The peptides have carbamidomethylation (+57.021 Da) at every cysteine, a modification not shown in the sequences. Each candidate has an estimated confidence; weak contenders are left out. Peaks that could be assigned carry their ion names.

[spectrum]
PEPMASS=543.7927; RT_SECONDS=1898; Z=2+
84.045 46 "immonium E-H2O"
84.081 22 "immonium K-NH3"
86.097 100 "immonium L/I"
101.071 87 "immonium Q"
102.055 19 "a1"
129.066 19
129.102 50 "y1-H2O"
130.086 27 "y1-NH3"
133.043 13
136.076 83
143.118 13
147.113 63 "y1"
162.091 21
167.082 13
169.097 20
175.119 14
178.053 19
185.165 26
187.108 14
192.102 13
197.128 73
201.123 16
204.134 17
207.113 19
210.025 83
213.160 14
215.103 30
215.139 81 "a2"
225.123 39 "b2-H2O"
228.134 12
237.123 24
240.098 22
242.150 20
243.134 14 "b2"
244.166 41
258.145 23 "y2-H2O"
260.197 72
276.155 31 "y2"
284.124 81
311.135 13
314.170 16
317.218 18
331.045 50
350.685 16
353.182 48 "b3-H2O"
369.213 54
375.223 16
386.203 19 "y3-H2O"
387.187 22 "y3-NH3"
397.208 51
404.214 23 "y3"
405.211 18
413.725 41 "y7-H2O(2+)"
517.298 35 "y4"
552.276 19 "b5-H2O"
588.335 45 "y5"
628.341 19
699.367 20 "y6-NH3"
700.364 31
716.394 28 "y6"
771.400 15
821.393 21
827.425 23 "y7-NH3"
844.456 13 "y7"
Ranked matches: {"ELQQALQEK": "99%"}
Modified residues: none; Share of listed intensity explained: 45%; Protein match: cGMP-dependent protein kinase (PLOB_00002895, A0ABN8N792); Protein positions: 253-261; Protein's organism: Porites lobata; Observed mass: 1085.571 Da; Order not shown by the fragments: E1-L2

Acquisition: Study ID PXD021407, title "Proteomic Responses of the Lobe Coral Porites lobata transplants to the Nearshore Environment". The specimen is from Porites lobata. Recorded for this sample: material: coral fragment; extract: host S9 post-mitochondrial protein fraction, tryptic digest. Proteolysis was carried out with trypsin. Run on Q Exactive, fragmented with HCD.